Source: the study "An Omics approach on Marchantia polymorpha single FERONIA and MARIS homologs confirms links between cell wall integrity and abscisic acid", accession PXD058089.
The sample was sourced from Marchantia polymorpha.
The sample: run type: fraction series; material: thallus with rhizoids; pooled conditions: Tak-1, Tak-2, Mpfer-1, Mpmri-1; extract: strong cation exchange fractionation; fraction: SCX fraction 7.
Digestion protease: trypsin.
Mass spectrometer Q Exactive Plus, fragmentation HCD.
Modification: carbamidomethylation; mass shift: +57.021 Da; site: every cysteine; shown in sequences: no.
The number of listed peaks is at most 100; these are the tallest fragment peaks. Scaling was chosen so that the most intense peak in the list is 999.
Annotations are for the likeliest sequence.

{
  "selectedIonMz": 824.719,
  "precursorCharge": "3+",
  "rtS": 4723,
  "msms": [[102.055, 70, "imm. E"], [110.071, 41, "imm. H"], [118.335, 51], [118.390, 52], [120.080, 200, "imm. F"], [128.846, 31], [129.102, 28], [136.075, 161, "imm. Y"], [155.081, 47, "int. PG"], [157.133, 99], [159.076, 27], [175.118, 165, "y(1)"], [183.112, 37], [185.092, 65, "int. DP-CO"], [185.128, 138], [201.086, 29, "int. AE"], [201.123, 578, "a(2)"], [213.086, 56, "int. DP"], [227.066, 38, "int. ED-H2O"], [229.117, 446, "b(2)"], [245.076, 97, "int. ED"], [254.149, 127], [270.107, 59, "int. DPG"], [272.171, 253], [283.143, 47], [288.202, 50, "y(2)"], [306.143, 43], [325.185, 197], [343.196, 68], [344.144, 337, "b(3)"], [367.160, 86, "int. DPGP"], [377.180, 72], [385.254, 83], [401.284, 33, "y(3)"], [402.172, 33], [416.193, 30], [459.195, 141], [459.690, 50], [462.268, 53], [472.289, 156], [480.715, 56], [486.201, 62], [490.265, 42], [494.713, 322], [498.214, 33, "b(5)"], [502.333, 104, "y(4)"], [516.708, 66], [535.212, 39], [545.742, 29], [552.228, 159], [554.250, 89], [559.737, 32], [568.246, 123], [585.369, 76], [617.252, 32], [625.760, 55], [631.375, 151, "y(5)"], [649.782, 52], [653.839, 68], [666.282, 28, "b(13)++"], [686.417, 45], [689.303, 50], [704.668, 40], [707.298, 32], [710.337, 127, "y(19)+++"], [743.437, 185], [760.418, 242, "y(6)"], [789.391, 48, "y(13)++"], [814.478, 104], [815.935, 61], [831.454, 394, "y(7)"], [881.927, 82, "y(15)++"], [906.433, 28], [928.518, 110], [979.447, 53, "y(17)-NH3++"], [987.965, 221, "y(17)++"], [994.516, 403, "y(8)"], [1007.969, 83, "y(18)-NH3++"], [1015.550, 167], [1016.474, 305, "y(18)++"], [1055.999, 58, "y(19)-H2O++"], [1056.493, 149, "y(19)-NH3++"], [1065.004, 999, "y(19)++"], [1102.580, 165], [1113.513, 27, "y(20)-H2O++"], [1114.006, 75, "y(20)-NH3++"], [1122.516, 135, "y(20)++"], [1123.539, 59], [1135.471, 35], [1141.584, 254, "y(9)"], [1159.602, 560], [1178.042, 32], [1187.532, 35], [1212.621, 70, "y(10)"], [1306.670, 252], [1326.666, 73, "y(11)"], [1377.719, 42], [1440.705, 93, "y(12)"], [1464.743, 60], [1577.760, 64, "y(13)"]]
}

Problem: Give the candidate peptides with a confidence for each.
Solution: {"VEDPGPDNAHNNAFYAEETLLR": "99%"}
Another precursor seems to contribute: ALSAFGSSNAGTISLPR (2+, m/z 824.94): 185.128 = b(2), 272.171 = y(2), 343.196 = b(4), 385.254 = y(3), 472.289 = y(4), 490.265 = b(5), 585.369 = y(5), 686.417 = y(6), 743.437 = y(7), 814.478 = y(8), 906.433 = b(10), 928.518 = y(9), 1015.550 = y(10), 1102.580 = y(11), 1159.602 = y(12), 1306.670 = y(13), 1464.743 = y(15)